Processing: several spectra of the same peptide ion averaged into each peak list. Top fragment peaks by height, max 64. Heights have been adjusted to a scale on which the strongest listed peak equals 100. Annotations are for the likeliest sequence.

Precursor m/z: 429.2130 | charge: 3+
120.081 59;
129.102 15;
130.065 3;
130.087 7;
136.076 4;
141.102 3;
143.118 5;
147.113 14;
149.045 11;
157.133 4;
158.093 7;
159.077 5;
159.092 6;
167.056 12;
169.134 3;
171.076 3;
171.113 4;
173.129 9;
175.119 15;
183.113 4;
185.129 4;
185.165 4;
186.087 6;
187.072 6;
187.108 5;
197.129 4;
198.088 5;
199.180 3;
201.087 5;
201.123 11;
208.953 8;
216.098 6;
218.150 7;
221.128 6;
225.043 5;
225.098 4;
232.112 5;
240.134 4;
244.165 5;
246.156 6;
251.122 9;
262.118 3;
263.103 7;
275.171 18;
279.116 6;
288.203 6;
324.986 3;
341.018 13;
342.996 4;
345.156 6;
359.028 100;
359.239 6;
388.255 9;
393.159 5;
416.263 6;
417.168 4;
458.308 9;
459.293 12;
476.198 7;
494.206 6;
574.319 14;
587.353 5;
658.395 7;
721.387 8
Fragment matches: 147.113 (y1 +K), 218.150 (y2 +A), 275.171 (y3 +G), 388.255 (y4 +L), 459.293 (y5 +A), 574.319 (y6 +D), 721.387 (y7 +F), 279.116 (b2 +MF), 393.159 (b3 +N), 494.206 (b4 +T), 129.102 (y1-18), 130.087 (y1-17), 201.123 (y2-17), 476.198 (b4-18), 251.122 (a2), 120.081 (F immonium)
Assignment: MFNTAFDALGAK
Estimated confidence: high
Modifications: none
Share of listed intensity explained: 36%
Backbone bonds with an ion: 10 of 11
Protein: Glutathionyl-hydroquinone reductase YqjG (yqjG, P42620)
Residues: 155-166
Protein's organism: Escherichia coli
Order not fixed by the main ion series: M1-F2

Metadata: Sample: Escherichia coli. Dissociation method: HCD.